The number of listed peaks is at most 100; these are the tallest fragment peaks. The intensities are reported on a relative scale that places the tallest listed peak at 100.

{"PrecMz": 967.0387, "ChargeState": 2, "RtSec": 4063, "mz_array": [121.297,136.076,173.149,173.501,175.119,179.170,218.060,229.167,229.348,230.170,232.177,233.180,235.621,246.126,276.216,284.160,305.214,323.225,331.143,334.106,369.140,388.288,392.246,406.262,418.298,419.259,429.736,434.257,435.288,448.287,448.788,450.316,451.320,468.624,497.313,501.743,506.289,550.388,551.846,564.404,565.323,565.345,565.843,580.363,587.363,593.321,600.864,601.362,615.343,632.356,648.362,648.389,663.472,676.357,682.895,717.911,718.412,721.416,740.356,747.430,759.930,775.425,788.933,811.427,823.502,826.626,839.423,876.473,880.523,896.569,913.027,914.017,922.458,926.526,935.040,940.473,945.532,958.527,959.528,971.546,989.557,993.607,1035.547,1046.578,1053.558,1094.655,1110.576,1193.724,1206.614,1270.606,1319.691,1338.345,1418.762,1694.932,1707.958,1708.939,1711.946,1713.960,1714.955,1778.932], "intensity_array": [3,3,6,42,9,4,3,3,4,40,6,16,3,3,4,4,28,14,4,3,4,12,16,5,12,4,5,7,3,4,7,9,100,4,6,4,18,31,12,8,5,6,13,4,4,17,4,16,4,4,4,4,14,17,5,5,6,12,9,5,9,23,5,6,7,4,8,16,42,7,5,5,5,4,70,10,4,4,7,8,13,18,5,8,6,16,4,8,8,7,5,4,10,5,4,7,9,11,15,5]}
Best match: [+304.2071]-SNSM[+15.9949]VTLGC[+57.0215]LVK[+304.2071]
Conf.: confident, 99%
PTMs: a TMTpro tag on the N-terminus, oxidation on M4, carbamidomethylation on C9 and a TMTpro tag on K12
Elemental formula: C70[13C]14H147N17[15N]4O25S2
Calculated monoisotopic mass: 1932.0670 Da
Precursor mass error: -2.1 ppm
Share of listed intensity explained: 53%
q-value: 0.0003
Order taken from the database: none
Fragment ions: 305.214 -> intact tag, 331.143 -> internal-LGC[+57.0215], 392.246 -> b1, 451.320 -> y1, 506.289 -> b2, 550.388 -> y2, 565.323 -> a3, 593.321 -> b3, 663.472 -> y3, 676.357 -> b4-CH4SO, 740.356 -> b4, 775.425 -> b5-CH4SO, 811.427 -> a5, 823.502 -> y4, 839.423 -> b5, 876.473 -> b6-CH4SO, 880.523 -> y5, 922.458 -> b6-H2O, 935.040 -> p-CH4SO 2+, 940.473 -> b6, 958.527 -> p-NH3 2+, 989.557 -> b7-CH4SO, 993.607 -> y6, 1035.547 -> b7-H2O, 1046.578 -> b8-CH4SO, 1053.558 -> b7, 1094.655 -> y7, 1110.576 -> b8, 1193.724 -> y8, 1206.614 -> b9-CH4SO, 1270.606 -> b9, 1319.691 -> b10-CH4SO, 1418.762 -> b11-CH4SO

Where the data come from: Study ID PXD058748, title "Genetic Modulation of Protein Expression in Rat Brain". The sample was obtained from Rattus norvegicus. Conditions of this sample: material: whole brain. Enzyme: trypsin. Instrument: Orbitrap Fusion (fragmentation by HCD).